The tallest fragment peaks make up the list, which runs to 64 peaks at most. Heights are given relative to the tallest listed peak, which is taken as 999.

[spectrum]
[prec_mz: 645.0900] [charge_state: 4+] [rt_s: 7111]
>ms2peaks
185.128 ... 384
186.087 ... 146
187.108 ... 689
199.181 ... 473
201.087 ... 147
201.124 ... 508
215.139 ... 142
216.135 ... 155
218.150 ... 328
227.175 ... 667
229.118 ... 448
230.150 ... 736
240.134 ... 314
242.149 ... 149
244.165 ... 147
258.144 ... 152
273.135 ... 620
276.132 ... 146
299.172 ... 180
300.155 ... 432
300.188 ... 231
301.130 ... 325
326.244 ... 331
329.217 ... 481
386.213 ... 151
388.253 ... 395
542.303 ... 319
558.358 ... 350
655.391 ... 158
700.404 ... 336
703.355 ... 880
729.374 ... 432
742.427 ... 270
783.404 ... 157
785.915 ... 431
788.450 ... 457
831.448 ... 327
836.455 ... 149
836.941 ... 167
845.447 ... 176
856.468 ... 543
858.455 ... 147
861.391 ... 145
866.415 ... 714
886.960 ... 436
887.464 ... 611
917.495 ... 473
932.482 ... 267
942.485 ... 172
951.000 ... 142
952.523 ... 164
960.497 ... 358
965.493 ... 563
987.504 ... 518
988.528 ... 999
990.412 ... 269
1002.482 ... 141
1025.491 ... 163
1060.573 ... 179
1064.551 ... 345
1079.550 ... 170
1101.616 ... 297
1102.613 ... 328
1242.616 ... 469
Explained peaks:
- 218.15: y2+
- 388.25: y4+
- 845.45: y8+
- 932.48: y9+
- 1079.55: y10+
- 1242.62: y11+
- 729.37: y13++
- 785.92: y14++
- 886.96: y16++
- 951.00: y17++
- 230.15: b2+
- 329.22: b3+
- 201.12: y2-NH3+
- 300.19: y3-NH3+
- 942.49: y17-NH3++
- 887.46: b8-H2O+
- 242.15: int. AVA
- 300.16: int. VEA
Candidates, best first: {"TKVEAFQTTISKYFSERGDAVAK selected as M+1": "90%"}
Mods: none; Explained intensity: 30%; Bonds covered: 12 of 22; Protein match: Proteasome activator complex subunit 2 (PSME2, Q9UL46); Protein positions: 155-177; Neutral mass: 2576.331 Da (M+1 peak)
Further peaks fit a co-eluting peptide: SVLAETEGILQK/2 at m/z 644.36, with b2+ 187.11, y5+ 558.36, y7+ 788.45, y8+ 917.50, y9+ 988.53, y10+ 1101.62

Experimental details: Sample: Homo sapiens. Sample details: material: colon mucosa biopsy (sigmoid); clinical group: healthy control; method: nanoLC C18, Q Exactive Plus, positive DDA, label-free. The sample was digested using trypsin. MS2 fragmentation method: HCD.